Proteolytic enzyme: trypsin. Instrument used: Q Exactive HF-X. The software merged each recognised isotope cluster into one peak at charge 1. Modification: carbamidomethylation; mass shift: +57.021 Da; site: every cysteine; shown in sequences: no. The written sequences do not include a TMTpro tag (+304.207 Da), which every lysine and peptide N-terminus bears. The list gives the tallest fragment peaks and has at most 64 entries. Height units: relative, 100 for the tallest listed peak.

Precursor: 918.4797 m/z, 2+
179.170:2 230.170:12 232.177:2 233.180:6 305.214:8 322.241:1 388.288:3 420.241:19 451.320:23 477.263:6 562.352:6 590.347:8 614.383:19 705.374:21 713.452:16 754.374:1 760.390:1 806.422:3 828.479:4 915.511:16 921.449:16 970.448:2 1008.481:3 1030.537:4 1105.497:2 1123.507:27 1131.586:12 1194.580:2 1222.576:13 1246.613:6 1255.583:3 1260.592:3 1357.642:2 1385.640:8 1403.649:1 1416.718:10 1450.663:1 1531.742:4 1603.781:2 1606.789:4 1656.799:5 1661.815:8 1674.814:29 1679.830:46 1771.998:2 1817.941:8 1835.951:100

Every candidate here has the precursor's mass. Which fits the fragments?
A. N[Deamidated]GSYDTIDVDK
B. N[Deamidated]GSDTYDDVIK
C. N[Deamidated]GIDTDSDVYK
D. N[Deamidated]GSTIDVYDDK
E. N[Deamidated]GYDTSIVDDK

C, peptide N[Deamidated]GIDTDSDVYK.

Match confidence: very strong, 99%
Fragment ions:
mz,ion
451.32,y1+ +K
614.38,y2+ +Y
713.45,y3+ +V
828.48,y4+ +D
915.51,y5+ +S
1030.54,y6+ +D
1131.59,y7+ +T
1246.61,y8+ +D
1416.72,y10+ +GI
420.24,b1+ +N[Deamidated]
477.26,b2+ +G
590.35,b3+ +I
705.37,b4+ +D
806.42,b5+ +T
921.45,b6+ +D
1008.48,b7+ +S
1123.51,b8+ +D
1222.58,b9+ +V
1385.64,b10+ +Y
1105.50,b8-H2O+
562.35,a3+
1194.58,a9+
1357.64,a10+
1835.95,p+
305.21,cleaved tag